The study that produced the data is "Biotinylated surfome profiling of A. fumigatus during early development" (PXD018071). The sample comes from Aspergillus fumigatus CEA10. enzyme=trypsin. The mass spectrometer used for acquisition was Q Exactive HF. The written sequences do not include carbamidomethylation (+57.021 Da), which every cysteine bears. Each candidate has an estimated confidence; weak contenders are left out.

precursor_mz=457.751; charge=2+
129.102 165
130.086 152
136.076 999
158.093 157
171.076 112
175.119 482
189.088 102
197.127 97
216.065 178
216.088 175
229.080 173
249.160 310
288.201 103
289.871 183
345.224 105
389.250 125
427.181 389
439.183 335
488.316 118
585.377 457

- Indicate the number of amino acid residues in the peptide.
  Residue count: 8.

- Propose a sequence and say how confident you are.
  1) [+42.0106]-ADTPVTLR: 99%

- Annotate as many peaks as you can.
  y1-NH3 158.093
y1 175.119
internal PV 197.127
b2 229.080
y2 288.201
y3 389.250
b4 427.181
y4 488.316
y5 585.377